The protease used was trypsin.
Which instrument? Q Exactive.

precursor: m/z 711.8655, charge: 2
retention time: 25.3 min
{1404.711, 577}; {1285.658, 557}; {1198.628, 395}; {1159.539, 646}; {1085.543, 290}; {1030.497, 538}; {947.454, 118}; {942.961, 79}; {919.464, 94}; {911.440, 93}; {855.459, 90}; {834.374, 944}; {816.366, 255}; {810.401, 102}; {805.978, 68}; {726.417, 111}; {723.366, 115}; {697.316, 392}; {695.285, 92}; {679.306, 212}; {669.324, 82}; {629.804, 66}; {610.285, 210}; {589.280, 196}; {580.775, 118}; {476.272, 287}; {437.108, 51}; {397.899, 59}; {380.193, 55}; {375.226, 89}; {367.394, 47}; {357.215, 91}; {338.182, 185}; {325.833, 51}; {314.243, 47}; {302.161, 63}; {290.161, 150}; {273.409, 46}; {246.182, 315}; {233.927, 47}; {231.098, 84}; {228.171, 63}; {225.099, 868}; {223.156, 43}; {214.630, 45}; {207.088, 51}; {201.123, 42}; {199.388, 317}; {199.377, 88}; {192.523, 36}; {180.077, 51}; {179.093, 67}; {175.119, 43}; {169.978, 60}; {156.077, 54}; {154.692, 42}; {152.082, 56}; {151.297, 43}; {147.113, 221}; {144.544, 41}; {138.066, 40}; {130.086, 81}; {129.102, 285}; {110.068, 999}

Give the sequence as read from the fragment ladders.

A neutral mass of 1421.716 Da follows from the precursor at m/z 711.8655 with charge 2+.

From the C-terminus, the y series, with water plus one proton (19.018) as its origin:
y1 147.113: +128.095 = K
y2 246.182: +99.069 = V
y3 375.226: +129.044 = E
y4 476.272: +101.046 = T
y6 726.417: +250.145 = a gap that fits H + L/I (order open)
y7 855.459: +129.042 = E
y9 1085.543: +230.084 = a gap that fits E + T (order open)
y10 1198.628: +113.085 = L/I
y11 1285.658: +87.030 = S
From the last y ion to the intact peptide (MH+): 137.07 = H

b series | from N-terminus | start H+ (1.007):
b2 225.099: +224.092 = a gap that fits H + S (order open)
b3 338.182: +113.083 = L/I
b? 697.316: +359.134 = an unread stretch
b? 834.374: +137.058 = H
b? 947.454: +113.080 = L/I

Sequence with mass gaps: HSL(230.084 Da)EHLTEVK. L stands for leucine or isoleucine, which have the same mass.

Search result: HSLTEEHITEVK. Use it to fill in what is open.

230.084 = TE (calculated 230.090)
The whole peptide comes to 1421.715 Da, against 1421.716 measured.

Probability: 99%
Assigned peaks: 147.113 [y1 +K], 246.182 [y2 +V], 375.226 [y3 +E], 476.272 [y4 +T], 726.417 [y6 +HI], 855.459 [y7 +E], 1085.543 [y9 +TE], 1198.628 [y10 +L], 1285.658 [y11 +S], 225.099 [b2 +HS], 338.182 [b3 +L], 697.316 [b6 +TEE], 834.374 [b7 +H], 947.454 [b8 +I], 589.280 [b10²⁺ +TE], 129.102 [y1-H2O], 130.086 [y1-NH3], 228.171 [y2-H2O], 357.215 [y3-H2O], 207.088 [b2-H2O], 679.306 [b6-H2O], 816.366 [b7-H2O], 1030.497 [b9-H2O], 1159.539 [b10-H2O], 629.804 [b11-H2O²⁺], 669.324 [a6], 919.464 [a8], 201.123 [int. SL], 231.098 [int. TE], 380.193 [int. EHI]